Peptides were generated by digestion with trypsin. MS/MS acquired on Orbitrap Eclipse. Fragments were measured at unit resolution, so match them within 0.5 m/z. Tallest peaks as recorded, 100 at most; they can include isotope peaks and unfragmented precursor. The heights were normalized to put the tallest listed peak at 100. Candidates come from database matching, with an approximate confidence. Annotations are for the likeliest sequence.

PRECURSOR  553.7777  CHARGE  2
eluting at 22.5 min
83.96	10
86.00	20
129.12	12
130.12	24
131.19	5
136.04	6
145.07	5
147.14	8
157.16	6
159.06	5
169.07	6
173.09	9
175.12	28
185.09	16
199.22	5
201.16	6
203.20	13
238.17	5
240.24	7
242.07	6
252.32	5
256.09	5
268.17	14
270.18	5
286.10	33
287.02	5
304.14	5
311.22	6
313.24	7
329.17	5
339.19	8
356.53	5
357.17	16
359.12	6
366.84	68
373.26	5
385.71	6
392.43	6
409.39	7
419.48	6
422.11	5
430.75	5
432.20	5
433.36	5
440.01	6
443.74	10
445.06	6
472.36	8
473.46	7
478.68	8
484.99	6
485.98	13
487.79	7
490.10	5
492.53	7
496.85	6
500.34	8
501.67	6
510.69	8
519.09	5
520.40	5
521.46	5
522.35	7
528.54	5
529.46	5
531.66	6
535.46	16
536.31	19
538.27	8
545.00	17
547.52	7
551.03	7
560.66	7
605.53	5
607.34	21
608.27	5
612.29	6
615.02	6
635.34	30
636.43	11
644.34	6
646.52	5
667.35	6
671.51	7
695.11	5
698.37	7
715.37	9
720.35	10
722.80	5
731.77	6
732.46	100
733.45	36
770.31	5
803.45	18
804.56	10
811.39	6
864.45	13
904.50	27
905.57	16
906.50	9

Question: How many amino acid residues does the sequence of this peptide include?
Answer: Number of residues: 10.

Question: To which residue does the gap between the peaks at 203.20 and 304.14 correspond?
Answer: It works out to 100.94, which fits threonine (T) (residue mass 101.05).

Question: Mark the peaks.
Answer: 409.39 y3 +SFR, 538.27 y4 +E, 635.34 y5 +P, 732.46 y6 +P, 366.84 y6(2+), 803.45 y7 +A, 904.50 y8 +T, 203.20 b2 +TT, 304.14 b3 +T, 472.36 b5 +AP, 698.37 b7 +PE, 157.16 y1-H2O, 715.37 y6-NH3, 185.09 b2-H2O, 286.10 b3-H2O, 357.17 b4-H2O, 175.12 y1 or a2, 545.00 p-H2O(2+), 636.43 y5 iso1, 733.45 y6 iso1, 804.56 y7 iso1, 905.57 y8 iso1

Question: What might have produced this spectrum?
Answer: TTTAPPESFR - 99%

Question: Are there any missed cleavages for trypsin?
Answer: The peptide contains none.

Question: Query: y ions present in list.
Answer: y3, y4, y5, y6, y7 and y8.

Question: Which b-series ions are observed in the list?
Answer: b2, b3, b5 and b7.